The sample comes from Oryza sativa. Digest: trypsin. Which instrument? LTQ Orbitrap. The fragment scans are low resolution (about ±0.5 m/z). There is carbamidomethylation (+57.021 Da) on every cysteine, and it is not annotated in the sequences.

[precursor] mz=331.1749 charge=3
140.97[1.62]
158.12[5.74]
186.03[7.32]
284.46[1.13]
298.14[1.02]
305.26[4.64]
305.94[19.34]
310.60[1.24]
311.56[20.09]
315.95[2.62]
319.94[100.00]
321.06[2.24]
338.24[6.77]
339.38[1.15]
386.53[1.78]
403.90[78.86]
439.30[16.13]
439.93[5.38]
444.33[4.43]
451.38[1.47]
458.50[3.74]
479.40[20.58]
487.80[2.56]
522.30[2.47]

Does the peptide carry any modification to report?
Nope.

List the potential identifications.
NAFHALYR
Chance of being right: 0.99

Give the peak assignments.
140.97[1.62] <unassigned>
158.12[5.74] <unassigned>
186.03[7.32] <b2>
284.46[1.13] <unassigned>
298.14[1.02] <unassigned>
305.26[4.64] <a3>
305.94[19.34] <unassigned>
310.60[1.24] <unassigned>
311.56[20.09] <unassigned>
315.95[2.62] <unassigned>
319.94[100.00] <unassigned>
321.06[2.24] <unassigned>
338.24[6.77] <y2>
339.38[1.15] <unassigned>
386.53[1.78] <unassigned>
403.90[78.86] <y6^2>
439.30[16.13] <y7^2>
439.93[5.38] <unassigned>
444.33[4.43] <unassigned>
451.38[1.47] <unassigned>
458.50[3.74] <unassigned>
479.40[20.58] <unassigned>
487.80[2.56] <unassigned>
522.30[2.47] <y4>

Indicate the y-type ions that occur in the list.
y2, y4, y6 and y7.

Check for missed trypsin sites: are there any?
None present.

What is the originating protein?
Uncharacterized protein (OsJ_17511, B9FN21), residues 200 to 207 (other genes whose proteins hold it: 2).